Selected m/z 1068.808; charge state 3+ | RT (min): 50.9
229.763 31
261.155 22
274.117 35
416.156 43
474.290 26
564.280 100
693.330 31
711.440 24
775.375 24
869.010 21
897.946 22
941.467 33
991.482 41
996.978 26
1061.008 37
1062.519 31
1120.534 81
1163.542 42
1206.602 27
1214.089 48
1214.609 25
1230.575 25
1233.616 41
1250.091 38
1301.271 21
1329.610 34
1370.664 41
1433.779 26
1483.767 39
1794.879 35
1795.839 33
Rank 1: DWGGMC[+57.0215]ATGMQQSPVDLHIEGLQEPEYR [highly likely]
PTMs: carbamidomethylation on C6; Chemical formula: C136H206N38O46S3; Calculated monoisotopic mass: 3203.4111 Da; Share of listed intensity explained: 66%; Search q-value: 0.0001; Taxon: Toxoplasma gondii; Measured neutral mass: 3203.402 Da
Assigned peaks: {"274.12": "a2", "416.16": "b4", "564.28": "y4", "693.33": "y5", "897.95": "y15(2+)", "941.47": "y16(2+)", "991.48": "y8", "996.98": "y17-17(2+)", "1061.01": "y18-17(2+)", "1120.53": "y9", "1163.54": "y20(2+)", "1214.09": "y21(2+)", "1233.62": "y10", "1329.61": "y23(2+)", "1370.66": "y11", "1483.77": "y12", "1794.88": "y15"}

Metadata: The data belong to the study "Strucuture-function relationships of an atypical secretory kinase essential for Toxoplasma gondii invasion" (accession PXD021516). Sample organism: Toxoplasma gondii GT1. Protease: trypsin. Acquisition was done on Q Exactive Plus.